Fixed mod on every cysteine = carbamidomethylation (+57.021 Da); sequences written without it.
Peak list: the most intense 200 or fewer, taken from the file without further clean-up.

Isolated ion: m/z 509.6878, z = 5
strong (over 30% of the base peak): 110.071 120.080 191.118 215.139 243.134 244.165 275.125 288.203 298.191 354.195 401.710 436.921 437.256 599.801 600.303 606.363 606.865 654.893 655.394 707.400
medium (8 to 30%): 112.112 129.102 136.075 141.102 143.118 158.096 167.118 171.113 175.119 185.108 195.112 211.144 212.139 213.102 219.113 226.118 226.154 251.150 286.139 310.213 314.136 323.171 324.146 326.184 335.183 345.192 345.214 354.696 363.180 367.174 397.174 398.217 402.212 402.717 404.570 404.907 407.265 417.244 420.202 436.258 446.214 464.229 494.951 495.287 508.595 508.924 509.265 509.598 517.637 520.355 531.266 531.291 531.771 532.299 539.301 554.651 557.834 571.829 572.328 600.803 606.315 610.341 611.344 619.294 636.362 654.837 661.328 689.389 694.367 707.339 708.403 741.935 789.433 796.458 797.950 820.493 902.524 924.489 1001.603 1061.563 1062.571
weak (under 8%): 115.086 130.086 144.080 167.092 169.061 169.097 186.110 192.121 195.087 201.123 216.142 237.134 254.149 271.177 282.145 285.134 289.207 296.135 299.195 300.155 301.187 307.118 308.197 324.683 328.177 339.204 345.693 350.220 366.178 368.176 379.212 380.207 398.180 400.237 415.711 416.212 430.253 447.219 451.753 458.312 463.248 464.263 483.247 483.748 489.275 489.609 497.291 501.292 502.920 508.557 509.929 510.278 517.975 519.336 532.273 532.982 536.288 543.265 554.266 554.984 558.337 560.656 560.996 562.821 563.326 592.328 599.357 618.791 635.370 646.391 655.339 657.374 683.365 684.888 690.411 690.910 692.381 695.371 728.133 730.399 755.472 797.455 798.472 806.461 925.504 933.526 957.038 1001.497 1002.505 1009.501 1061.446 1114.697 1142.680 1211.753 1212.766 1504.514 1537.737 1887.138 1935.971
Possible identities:
1. IEGLDIHFIHVKPPQLPAGHTPK 0.80
2. KPTHGDIIRFAPPLVIKEDELR 0.15
Neutral mass: 2543.403 Da
Labelled peaks, assuming the first: 244.17 y2+ | 345.21 y3+ | 539.30 y5+ | 610.34 y6+ | 354.20 y7++ | 571.83 y11++ | 635.37 y17+++ | 243.13 b2+ | 300.16 b3+ | 463.25 b8++ | 129.10 y1-H2O+ | 130.09 y1-NH3+ | 226.15 y2-H2O+ | 464.26 y4-H2O+ | 592.33 y6-H2O+ | 345.19 y7-H2O++ | 562.82 y11-H2O++ | 282.15 b3-H2O+ | 215.14 a2+ | 110.07 Imm-H | 120.08 Imm-F | 216.14 a2+ isotope | 345.69 y7-H2O++ isotope | 354.70 y7++ isotope | 563.33 y11-H2O++ isotope | 572.33 y11++ isotope | 611.34 y6+ isotope

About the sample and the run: The sample was obtained from Homo sapiens. Sample conditions: clinical group: histologically normal; time: adult; material: adrenal gland; extract: SDS-PAGE gel protein fractionation; method: gel fractionation, LTQ Orbitrap Elite; fraction: 15. MS2 fragmentation method: HCD.